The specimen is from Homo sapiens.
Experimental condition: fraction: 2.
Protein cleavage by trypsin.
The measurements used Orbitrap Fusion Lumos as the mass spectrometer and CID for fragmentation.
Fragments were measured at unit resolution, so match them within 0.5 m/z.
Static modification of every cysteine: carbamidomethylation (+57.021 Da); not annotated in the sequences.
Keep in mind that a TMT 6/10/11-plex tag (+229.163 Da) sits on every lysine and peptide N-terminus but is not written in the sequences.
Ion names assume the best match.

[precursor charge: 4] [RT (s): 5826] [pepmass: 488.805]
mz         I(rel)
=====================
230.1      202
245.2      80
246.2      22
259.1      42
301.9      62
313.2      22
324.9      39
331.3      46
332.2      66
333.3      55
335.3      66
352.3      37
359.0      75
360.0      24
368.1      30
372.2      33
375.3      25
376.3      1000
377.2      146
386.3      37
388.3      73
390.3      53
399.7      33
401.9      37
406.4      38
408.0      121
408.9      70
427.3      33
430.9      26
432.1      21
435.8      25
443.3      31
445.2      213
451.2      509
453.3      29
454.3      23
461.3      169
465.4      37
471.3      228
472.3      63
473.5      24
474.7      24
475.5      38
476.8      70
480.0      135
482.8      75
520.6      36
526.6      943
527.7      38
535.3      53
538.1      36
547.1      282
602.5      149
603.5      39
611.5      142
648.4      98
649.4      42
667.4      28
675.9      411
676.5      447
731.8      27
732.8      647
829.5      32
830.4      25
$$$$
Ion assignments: y1 = 376.3, y2-H2O = 471.3, y2-H2O isotope = 472.3, b3 = 535.3, b6²⁺ = 547.1, y3 = 602.5, y3 isotope = 603.5, b7²⁺ = 611.5, b4 = 648.4, b4 isotope = 649.4, b8²⁺ = 675.9, b9²⁺ = 732.8
Match: FTGLSKEELLK
Confidence in the match: 99%
Theoretical neutral mass: 1951.1962 Da
Explained intensity: 41%
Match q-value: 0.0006
Order not shown by the fragments: F1-G3, S5-K6